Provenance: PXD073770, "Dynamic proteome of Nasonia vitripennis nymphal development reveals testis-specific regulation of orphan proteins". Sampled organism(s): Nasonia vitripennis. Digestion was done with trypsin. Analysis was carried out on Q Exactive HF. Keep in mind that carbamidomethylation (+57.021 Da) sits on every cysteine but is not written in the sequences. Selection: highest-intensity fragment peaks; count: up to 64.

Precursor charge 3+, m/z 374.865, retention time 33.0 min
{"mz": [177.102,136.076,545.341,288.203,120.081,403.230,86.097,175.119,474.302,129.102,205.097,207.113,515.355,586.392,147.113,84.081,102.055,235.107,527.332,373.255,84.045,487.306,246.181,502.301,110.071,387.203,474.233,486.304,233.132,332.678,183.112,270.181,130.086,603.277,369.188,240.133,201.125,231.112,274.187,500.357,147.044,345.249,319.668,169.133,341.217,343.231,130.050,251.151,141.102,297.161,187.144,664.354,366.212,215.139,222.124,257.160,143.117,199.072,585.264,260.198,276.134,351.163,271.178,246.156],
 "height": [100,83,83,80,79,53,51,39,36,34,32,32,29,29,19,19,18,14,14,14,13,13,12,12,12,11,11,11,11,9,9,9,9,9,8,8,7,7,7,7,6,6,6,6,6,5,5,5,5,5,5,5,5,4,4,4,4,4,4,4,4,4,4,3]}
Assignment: EKFSEVDIR, 0.99
Modified residues: none | Formula: C49H79N13O17 | Calculated mass: 1121.5717 Da | Share of listed intensity explained: 36% | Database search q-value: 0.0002 | Protein: Small ribosomal subunit protein uS9 (100680414, A0A7M7GEU6) | Stretches of unproven order: E1-E5
Fragment matches: 288.203 -> y2, 120.081 -> imm F, 403.230 -> y3, 86.097 -> imm L/I, 175.119 -> y1, 84.081 -> imm K-NH3, 102.055 -> a1, 84.045 -> imm E-H2O, 502.301 -> y4, 387.203 -> b3-H2O, 474.233 -> b4-H2O, 603.277 -> b5-H2O, 369.188 -> parent-NH3+++, 240.133 -> b2-H2O, 271.178 -> y2-NH3
Probably mixed in: GFATVVR (2+, m/z 375.22): 205.097 -> b2, 274.187 -> y2, 276.134 -> b3, 373.255 -> y3, 474.302 -> y4, 545.341 -> y5